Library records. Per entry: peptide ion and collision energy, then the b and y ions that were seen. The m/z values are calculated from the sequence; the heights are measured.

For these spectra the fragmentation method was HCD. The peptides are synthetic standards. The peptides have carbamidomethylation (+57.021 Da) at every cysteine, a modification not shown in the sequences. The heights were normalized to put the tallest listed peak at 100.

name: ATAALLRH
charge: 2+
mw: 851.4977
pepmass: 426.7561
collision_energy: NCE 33
mz: [156.077, 173.092, 244.129, 269.677, 305.195, 312.178, 315.166, 340.714, 391.238, 425.262, 428.250, 538.346, 609.383, 680.420, 697.436, 781.468]
RelativeIntensity: [25, 39, 13, 12, 16, 15, 9, 14, 8, 49, 2, 63, 88, 100, 5, 8]
assignment: ["y1", "b2", "b3", "y4^2+", "y5^2+", "y2", "b4", "y6^2+", "y7^2+", "y3", "b5", "y4", "y5", "y6", "b7", "y7"]

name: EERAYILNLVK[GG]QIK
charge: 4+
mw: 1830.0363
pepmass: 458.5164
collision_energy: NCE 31
mz: [147.113, 260.197, 315.700, 325.151, 365.235, 381.693, 388.255, 415.194, 421.777, 438.235, 478.798, 486.231, 495.256, 535.340, 551.798, 630.393, 649.294, 729.462, 762.378, 842.546, 875.462, 956.589, 989.505, 1069.673]
RelativeIntensity: [22, 10, 2, 3, 7, 3, 13, 10, 12, 3, 8, 5, 6, 8, 3, 100, 35, 53, 33, 20, 13, 14, 23, 2]
assignment: ["y1", "y2", "y4^2+", "b5^2+", "y5^2+", "b6^2+", "y3", "b3", "y6^2+", "b7^2+", "y7^2+", "b4", "b8^2+", "y8^2+", "b9^2+", "y4", "b5", "y5", "b6", "y6", "b7", "y7", "b8", "y8"]

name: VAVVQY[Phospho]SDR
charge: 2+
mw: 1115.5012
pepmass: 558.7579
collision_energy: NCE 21
mz: [171.113, 175.119, 270.181, 369.250, 374.637, 377.178, 424.171, 473.705, 497.308, 509.224, 620.208, 740.338, 748.266, 847.335, 946.403, 1017.440]
RelativeIntensity: [41, 6, 55, 23, 6, 6, 31, 62, 8, 17, 25, 2, 64, 100, 40, 7]
assignment: ["b2", "y1", "b3", "b4", "y5^2+", "y3", "y6^2+", "y7^2+", "b5", "y8^2+", "y4", "b6", "y5", "y6", "y7", "y8"]

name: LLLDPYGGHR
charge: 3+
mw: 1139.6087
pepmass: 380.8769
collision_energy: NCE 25
mz: [175.119, 213.614, 227.175, 295.146, 343.672, 369.199, 401.186, 426.221, 455.286, 457.728, 514.270, 552.339, 589.284, 686.337, 801.364]
RelativeIntensity: [4, 1, 17, 2, 100, 3, 15, 35, 3, 5, 2, 2, 14, 27, 7]
assignment: ["y1", "y4^2+", "b2", "y5^2+", "y6^2+", "y3", "y7^2+", "y4", "b4", "y8^2+", "y9^2+", "b5", "y5", "y6", "y7"]

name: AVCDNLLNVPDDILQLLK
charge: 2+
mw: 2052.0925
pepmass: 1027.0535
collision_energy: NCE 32
mz: [147.113, 171.113, 260.197, 331.143, 373.281, 446.170, 501.340, 560.213, 614.424, 673.297, 727.508, 786.381, 842.535, 900.424, 957.562, 991.535, 999.493, 1054.614, 1153.683, 1267.726, 1380.810, 1493.894, 1607.937, 1722.964]
RelativeIntensity: [11, 6, 11, 9, 14, 6, 22, 11, 17, 24, 12, 5, 10, 5, 3, 3, 11, 100, 21, 30, 23, 3, 2, 2]
assignment: ["y1", "b2", "y2", "b3", "y3", "b4", "y4", "b5", "y5", "b6", "y6", "b7", "y7", "b8", "y8", "y17^2+", "b9", "y9", "y10", "y11", "y12", "y13", "y14", "y15"]

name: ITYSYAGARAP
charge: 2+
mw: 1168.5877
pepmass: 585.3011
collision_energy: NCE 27
mz: [116.071, 187.108, 215.139, 343.209, 353.188, 378.202, 414.246, 465.234, 471.267, 478.235, 528.759, 542.305, 699.335, 705.368, 792.400, 955.463, 983.495, 1054.532, 1056.511]
RelativeIntensity: [24, 12, 61, 8, 9, 5, 8, 10, 75, 14, 4, 98, 5, 60, 85, 100, 5, 11, 25]
assignment: ["y1", "y2", "b2", "y3", "y7^2+", "b3", "y4", "b4", "y5", "y9^2+", "y10^2+", "y6", "b6", "y7", "y8", "y9", "b9", "b10", "y10"]

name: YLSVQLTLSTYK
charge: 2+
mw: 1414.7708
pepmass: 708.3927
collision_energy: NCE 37
mz: [147.113, 277.155, 310.176, 364.187, 411.224, 498.256, 591.314, 611.340, 712.388, 825.472, 953.530, 1052.599, 1139.631]
RelativeIntensity: [41, 100, 48, 36, 39, 91, 3, 46, 64, 65, 46, 20, 65]
assignment: ["y1", "b2", "y2", "b3", "y3", "y4", "b5", "y5", "y6", "y7", "y8", "y9", "y10"]

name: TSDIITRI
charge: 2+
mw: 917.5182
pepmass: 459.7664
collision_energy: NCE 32
mz: [132.102, 189.087, 288.203, 304.114, 389.251, 417.198, 502.335, 615.419, 730.446, 817.478]
RelativeIntensity: [16, 26, 5, 35, 44, 2, 91, 53, 100, 31]
assignment: ["y1", "b2", "y2", "b3", "y3", "b4", "y4", "y5", "y6", "y7"]

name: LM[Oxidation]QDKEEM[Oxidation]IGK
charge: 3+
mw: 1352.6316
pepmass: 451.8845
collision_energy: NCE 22
mz: [204.134, 261.127, 483.234, 519.218, 547.263, 620.781]
RelativeIntensity: [6, 25, 12, 6, 94, 100]
assignment: ["y2", "b2", "y8^2+", "b8^2+", "y9^2+", "y10^2+"]

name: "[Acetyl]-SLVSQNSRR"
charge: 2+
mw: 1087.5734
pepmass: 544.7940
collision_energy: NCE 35
mz: [175.119, 243.134, 266.651, 330.680, 342.202, 374.196, 418.252, 423.731, 429.234, 480.273, 532.295, 660.354, 747.386, 846.454, 914.469]
RelativeIntensity: [100, 87, 7, 12, 53, 32, 8, 37, 15, 36, 9, 11, 53, 19, 34]
assignment: ["y1", "b2", "y4^2+", "y5^2+", "b3", "y6^2+", "y3", "y7^2+", "b4", "y8^2+", "y4", "y5", "y6", "y7", "b8"]

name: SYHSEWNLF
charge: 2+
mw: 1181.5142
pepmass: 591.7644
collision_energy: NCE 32
mz: [166.086, 279.170, 388.162, 452.683, 475.194, 509.225, 604.236, 790.315, 904.358, 1017.442]
RelativeIntensity: [63, 20, 21, 11, 18, 7, 42, 20, 100, 12]
assignment: ["y1", "y2", "b3", "b7^2+", "b4", "b8^2+", "b5", "b6", "b7", "b8"]

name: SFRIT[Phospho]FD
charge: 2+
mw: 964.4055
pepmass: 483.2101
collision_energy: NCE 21
mz: [134.045, 235.108, 281.113, 391.209, 504.293, 685.307, 731.312]
RelativeIntensity: [96, 43, 57, 43, 100, 30, 55]
assignment: ["y1", "b2", "y2", "b3", "b4", "b5", "y5"]

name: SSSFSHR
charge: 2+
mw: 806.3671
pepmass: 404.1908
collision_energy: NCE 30
mz: [175.071, 175.119, 273.643, 312.178, 317.159, 360.675, 399.210, 546.278, 633.310, 720.342]
RelativeIntensity: [31, 46, 13, 15, 23, 15, 74, 54, 100, 17]
assignment: ["b2", "y1", "y4^2+", "y2", "y5^2+", "y6^2+", "y3", "y4", "y5", "y6"]

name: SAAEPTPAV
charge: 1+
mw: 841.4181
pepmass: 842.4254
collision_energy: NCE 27
mz: [159.076, 230.114, 286.176, 359.156, 387.224, 456.209, 484.277, 557.257, 613.319, 654.309, 684.356, 725.346]
RelativeIntensity: [3, 9, 100, 32, 5, 5, 82, 37, 5, 1, 3, 9]
assignment: ["b2", "b3", "y3", "b4", "y4", "b5", "y5", "b6", "y6", "b7", "y7", "b8"]